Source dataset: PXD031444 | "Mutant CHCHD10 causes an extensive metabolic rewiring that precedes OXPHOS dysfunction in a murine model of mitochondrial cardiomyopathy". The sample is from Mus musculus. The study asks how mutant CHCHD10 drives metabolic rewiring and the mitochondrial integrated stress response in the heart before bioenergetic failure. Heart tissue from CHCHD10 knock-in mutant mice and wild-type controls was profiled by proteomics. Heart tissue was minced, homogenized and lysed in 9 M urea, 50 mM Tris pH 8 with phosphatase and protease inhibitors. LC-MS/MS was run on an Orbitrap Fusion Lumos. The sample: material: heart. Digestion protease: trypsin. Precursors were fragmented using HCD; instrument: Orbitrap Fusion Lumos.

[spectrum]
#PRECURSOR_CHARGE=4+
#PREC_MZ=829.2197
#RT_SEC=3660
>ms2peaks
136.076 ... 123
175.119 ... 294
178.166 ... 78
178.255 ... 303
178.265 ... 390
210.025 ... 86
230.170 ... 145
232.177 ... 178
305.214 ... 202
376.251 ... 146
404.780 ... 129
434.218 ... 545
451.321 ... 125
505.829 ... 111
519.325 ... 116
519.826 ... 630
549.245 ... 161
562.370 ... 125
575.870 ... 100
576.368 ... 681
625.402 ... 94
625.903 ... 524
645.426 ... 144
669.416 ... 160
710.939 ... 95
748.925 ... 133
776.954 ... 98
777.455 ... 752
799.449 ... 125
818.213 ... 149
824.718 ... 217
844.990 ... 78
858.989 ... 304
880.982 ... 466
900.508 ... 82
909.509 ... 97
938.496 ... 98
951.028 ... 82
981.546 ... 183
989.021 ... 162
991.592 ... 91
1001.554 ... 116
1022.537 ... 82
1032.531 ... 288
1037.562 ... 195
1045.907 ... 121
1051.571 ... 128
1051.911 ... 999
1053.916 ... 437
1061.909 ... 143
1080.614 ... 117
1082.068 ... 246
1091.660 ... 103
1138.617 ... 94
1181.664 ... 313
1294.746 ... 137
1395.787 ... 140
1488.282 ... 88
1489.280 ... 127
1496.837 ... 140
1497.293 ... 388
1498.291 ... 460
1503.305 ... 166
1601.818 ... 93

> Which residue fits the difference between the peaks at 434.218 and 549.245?
With a residue mass of 115.027, aspartate (D) matches the gap of 115.027.

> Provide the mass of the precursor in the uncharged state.
The calculation (m/z − 1.00728) × 4 returns 3312.850 Da.

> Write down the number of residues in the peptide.
A total of 21 residues.

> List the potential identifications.
1) [TMTpro]-AK[TMTpro]TEIVSTDYTTTLTVK[TMTpro]DC[Carbamidomethyl]VR (confidence 0.99)

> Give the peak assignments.
777.455 = b_9^2; 576.368 = b_5^2; 519.826 = b_4^2; 434.218 = y_3; 625.903 = b_6^2; 880.982 = y_12^2; 1181.664 = y_7; 858.989 = b_10^2; 175.119 = y_1; 1032.531 = y_15^2; 1082.068 = y_16^2; 824.718 = prec-H2O^4; 305.214 = whole tag; 981.546 = y_5; 989.021 = y_14^2; 549.245 = y_4; 669.416 = b_7^2; 376.251 = b_1; 1496.837 = y_10; 1395.787 = y_9; 1294.746 = y_8; 748.925 = y_10^2; 404.780 = b_2^2; 799.449 = y_11^2; 136.076 = Imm-Y; 1080.614 = y_6; 1001.554 = b_13-H2O^2; 938.496 = y_13^2; 909.509 = b_11^2; 710.939 = b_8-H2O^2; 1138.617 = y_17^2; 900.508 = b_11-H2O^2; 951.028 = b_12-H2O^2

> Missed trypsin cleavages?
2, namely after K2 and K17.

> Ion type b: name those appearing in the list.
b1, b2, b4, b5, b6, b7, b9, b10 and b11.

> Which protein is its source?
Titin (Ttn, A2ASS6), residues 27623 to 27643.